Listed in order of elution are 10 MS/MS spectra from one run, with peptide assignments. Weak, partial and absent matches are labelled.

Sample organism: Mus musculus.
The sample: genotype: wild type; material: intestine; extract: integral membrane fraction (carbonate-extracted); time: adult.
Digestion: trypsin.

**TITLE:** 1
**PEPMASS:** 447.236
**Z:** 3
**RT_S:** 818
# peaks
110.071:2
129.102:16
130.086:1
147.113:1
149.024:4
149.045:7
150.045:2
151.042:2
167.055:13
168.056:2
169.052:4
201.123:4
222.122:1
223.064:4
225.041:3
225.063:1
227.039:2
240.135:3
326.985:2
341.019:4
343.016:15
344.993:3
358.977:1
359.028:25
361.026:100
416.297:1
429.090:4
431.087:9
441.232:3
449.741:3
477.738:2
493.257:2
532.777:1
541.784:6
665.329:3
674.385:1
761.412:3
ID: EKPSHSEEIRK, good
Formula: C56H94N18O20
Monoisotopic mass: 1338.6892 Da
Explained intensity: 17%
Cleavages seen: 7 of 10
Ions assigned: 110.071 = immonium H; 129.102 = y_1-H2O; 130.086 = y_1-NH3; 147.113 = y_1; 240.135 = b_2-H2O; 416.297 = y_3; 441.232 = precursor-H2O+++; 449.741 = y_7++; 493.257 = y_8++; 532.777 = y_9-H2O++; 541.784 = y_9++; 674.385 = y_5; 761.412 = y_6

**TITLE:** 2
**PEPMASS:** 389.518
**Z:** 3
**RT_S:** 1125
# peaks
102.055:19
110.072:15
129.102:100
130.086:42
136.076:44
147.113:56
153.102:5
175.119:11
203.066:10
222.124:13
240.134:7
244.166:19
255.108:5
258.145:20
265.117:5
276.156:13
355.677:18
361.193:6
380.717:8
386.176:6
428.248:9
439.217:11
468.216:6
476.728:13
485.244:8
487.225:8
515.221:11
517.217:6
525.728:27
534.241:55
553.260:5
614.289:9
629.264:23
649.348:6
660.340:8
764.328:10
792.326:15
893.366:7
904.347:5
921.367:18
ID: VDRNENYEK, firm
Formula: C48H75N15O19
Monoisotopic mass: 1165.5364 Da
Explained intensity: 65%
Cleavages seen: 7 of 8
Ions assigned: 102.055 = immonium E; 129.102 = y_1-H2O; 130.086 = y_1-NH3; 136.076 = immonium Y; 147.113 = y_1; 258.145 = y_2-H2O; 276.156 = y_2; 386.176 = int. DRN; 439.217 = y_3; 468.216 = b_4-NH3; 476.728 = y_7++; 485.244 = b_4; 515.221 = int. DRNE; 525.728 = y_8-NH3++; 534.241 = y_8++; 553.260 = y_4; 614.289 = b_5

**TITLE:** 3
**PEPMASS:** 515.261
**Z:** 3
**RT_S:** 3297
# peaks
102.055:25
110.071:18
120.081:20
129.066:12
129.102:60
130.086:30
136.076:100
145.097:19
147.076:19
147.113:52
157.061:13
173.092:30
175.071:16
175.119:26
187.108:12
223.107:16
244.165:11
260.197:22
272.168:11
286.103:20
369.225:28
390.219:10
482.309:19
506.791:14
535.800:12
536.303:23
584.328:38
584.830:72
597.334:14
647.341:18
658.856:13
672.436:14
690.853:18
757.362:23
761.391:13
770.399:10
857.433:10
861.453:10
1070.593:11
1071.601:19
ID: YSSNTDKEM[Oxidation]LVLK, good
Formula: C66H110N16O24S
Monoisotopic mass: 1542.7600 Da
Explained intensity: 38%
Cleavages seen: 4 of 12
Ions assigned: 102.055 = immonium E; 129.102 = y_1-H2O; 130.086 = y_1-NH3; 136.076 = immonium Y; 147.113 = y_1; 223.107 = a_2; 260.197 = y_2; 647.341 = y_11++; 658.856 = y_12-CH4SO++; 690.853 = y_12++

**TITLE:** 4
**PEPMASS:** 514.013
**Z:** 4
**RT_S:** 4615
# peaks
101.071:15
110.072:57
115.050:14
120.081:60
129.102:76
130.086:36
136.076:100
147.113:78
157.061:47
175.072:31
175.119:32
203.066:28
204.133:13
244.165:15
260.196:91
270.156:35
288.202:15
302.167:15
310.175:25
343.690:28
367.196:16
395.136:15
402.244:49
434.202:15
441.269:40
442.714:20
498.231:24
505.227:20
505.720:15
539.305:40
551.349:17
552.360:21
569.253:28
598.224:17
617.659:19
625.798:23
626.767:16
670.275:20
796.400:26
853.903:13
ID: SDTERQNQEHNILLDIK, good
Formula: C85H141N27O32
Monoisotopic mass: 2052.0236 Da
Explained intensity: 37%
Cleavages seen: 3 of 16
Ions assigned: 101.071 = immonium Q; 110.072 = immonium H; 129.102 = y_1-H2O; 130.086 = y_1-NH3; 147.113 = y_1; 175.072 = a_2; 203.066 = b_2; 260.196 = y_2; 539.305 = y_9-NH3++; 617.659 = y_15+++

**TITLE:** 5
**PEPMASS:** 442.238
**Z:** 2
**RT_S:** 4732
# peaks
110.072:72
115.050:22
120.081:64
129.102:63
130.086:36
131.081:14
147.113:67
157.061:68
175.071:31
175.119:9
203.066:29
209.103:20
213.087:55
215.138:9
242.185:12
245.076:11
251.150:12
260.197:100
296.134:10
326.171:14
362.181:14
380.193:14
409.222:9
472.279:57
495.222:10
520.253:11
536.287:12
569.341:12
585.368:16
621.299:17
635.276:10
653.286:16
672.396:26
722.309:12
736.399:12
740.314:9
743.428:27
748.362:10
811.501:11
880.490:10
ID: FSLM[Oxidation]TLR, tentative; FSIM[Oxidation]TLR, tentative
Ions assigned, assuming the first: 120.081 = immonium F; 175.119 = y_1; 495.222 = b_4; 536.287 = y_4; 585.368 = y_5-CH4SO; 736.399 = y_6
Probable co-eluting peptide: SDEIHASLPDLK (3+), giving 147.113 = y_1; 203.066 = b_2; 260.197 = y_2; 472.279 = y_4; 653.286 = b_6; 672.396 = y_6; 743.428 = y_7; 880.490 = y_8

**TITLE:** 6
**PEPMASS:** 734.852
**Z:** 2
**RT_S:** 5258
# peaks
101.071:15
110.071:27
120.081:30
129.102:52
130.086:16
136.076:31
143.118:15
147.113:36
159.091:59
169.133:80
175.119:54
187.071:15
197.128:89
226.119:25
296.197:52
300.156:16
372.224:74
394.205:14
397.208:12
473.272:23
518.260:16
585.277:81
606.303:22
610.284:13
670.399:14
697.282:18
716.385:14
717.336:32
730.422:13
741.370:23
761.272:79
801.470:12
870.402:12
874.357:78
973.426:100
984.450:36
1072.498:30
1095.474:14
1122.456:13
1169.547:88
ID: AVWQNEGAGAFYR, good
Formula: C67H93N19O19
Monoisotopic mass: 1467.6895 Da
Explained intensity: 20%
Cleavages seen: 4 of 12
Ions assigned: 101.071 = immonium Q; 120.081 = immonium F; 136.076 = immonium Y; 143.118 = a_2; 159.091 = immonium W; 175.119 = y_1; 741.370 = y_7; 870.402 = y_8; 984.450 = b_10; 1095.474 = y_10-NH3

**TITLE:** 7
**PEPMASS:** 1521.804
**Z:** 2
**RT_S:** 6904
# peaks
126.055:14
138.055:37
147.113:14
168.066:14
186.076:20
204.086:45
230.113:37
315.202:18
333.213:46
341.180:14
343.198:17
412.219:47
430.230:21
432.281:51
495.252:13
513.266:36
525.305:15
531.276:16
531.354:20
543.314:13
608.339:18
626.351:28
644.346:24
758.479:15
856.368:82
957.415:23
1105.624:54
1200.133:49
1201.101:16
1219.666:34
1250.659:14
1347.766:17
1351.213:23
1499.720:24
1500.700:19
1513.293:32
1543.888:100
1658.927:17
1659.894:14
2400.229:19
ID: TGAISLTPEGSQELDPVKNPSYNLVVSVK, firm
Formula: C134H220N34O46
Monoisotopic mass: 3041.5921 Da
Explained intensity: 61%
Cleavages seen: 15 of 28
Ions assigned: 147.113 = y_1; 230.113 = b_3; 315.202 = y_3-H2O; 333.213 = y_3; 343.198 = b_4; 412.219 = b_5-H2O; 430.230 = b_5; 432.281 = y_4; 525.305 = b_6-H2O; 531.354 = y_5; 543.314 = b_6; 626.351 = b_7-H2O; 758.479 = y_7; 1105.624 = y_10; 1200.133 = y_22++; 1219.666 = y_11; 1250.659 = y_23++; 1347.766 = y_12; 1499.720 = b_15; 1513.293 = precursor-NH3++; 1543.888 = y_14; 1658.927 = y_15

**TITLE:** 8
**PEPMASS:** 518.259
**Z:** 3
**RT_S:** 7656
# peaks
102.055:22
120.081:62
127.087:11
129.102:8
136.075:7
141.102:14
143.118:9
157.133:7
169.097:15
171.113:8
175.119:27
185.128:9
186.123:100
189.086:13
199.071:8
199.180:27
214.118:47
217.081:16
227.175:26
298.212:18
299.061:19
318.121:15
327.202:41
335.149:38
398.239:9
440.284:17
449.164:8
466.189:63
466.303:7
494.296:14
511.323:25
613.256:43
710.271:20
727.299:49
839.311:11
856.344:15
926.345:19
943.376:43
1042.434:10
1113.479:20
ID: NVLLAVSENFMC[Carbamidomethyl]R, firm
Formula: C66H109N19O20S2
Monoisotopic mass: 1551.7538 Da
Explained intensity: 90%
Cleavages seen: 11 of 12
Ions assigned: 102.055 = immonium E; 120.081 = immonium F; 143.118 = int. AV-CO; 157.133 = int. LA-CO; 171.113 = int. AV; 175.119 = y_1; 185.128 = int. LA; 186.123 = a_2; 189.086 = int. SE-CO; 199.071 = int. SE-H2O; 199.180 = int. LL-CO; 214.118 = b_2; 217.081 = int. SE; 227.175 = int. LL; 298.212 = int. LLA; 318.121 = y_2-NH3; 327.202 = b_3; 335.149 = y_2; 440.284 = b_4; 449.164 = y_3-NH3; 466.189 = y_3; 494.296 = b_5-NH3; 511.323 = b_5; 613.256 = y_4; 710.271 = y_5-NH3; 727.299 = y_5; 839.311 = y_6-NH3; 856.344 = y_6; 926.345 = y_7-NH3; 943.376 = y_7; 1042.434 = y_8; 1113.479 = y_9

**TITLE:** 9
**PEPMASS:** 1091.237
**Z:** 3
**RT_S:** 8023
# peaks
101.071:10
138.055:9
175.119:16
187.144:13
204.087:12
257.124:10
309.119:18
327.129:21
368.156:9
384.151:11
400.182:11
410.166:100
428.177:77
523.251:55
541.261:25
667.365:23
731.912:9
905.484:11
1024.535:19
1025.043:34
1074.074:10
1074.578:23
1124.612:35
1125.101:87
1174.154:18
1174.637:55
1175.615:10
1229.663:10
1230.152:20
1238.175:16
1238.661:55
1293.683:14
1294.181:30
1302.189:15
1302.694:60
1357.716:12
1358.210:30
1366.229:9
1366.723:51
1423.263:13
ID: [Gln->pyro-Glu]-QSQTLQQQVTVNTEELKGFEVQVTELRR, good
Formula: C140H231N41O49
Monoisotopic mass: 3270.6844 Da
Explained intensity: 58%
Cleavages seen: 10 of 27
Ions assigned: 101.071 = immonium Q; 175.119 = y_1; 257.124 = int. QQ; 309.119 = b_3-H2O; 327.129 = b_3; 400.182 = a_4; 410.166 = b_4-H2O; 428.177 = b_4; 523.251 = b_5-H2O; 541.261 = b_5; 667.365 = y_11++; 1024.535 = y_17++; 1025.043 = y_17++ isotope; 1074.074 = y_18++; 1074.578 = y_18++ isotope; 1124.612 = y_19++; 1229.663 = y_21-NH3++; 1238.175 = y_21++; 1293.683 = y_22-NH3++; 1294.181 = y_22-NH3++ isotope; 1302.189 = y_22++; 1357.716 = y_23-NH3++; 1358.210 = y_23-NH3++ isotope; 1366.229 = y_23++

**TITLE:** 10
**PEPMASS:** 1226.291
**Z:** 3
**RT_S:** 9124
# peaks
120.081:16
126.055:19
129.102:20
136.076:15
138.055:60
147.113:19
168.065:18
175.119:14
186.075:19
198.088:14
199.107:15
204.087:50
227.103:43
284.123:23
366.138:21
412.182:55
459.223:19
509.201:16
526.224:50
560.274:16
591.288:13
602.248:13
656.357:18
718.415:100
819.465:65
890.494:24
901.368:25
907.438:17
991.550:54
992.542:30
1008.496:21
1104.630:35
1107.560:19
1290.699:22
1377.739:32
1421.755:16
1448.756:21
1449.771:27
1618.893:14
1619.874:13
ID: [Gln->pyro-Glu]-QYTPEGQNPSSATVLVAGGFAGIASWITATPFDVIK, good
Formula: C169H254N40O52
Monoisotopic mass: 3675.8461 Da
Explained intensity: 64%
Cleavages seen: 12 of 35
Ions assigned: 120.081 = immonium F; 129.102 = y_1-H2O; 136.076 = immonium Y; 147.113 = y_1; 199.107 = int. TP; 227.103 = int. PE; 284.123 = int. PEG; 412.182 = int. PEGQ; 459.223 = int. PFDV; 526.224 = int. PEGQN; 602.248 = b_5; 718.415 = y_6; 819.465 = y_7; 890.494 = y_8; 901.368 = b_8; 991.550 = y_9; 1104.630 = y_10; 1290.699 = y_11; 1377.739 = y_12; 1448.756 = y_13; 1449.771 = y_13 isotope; 1618.893 = y_15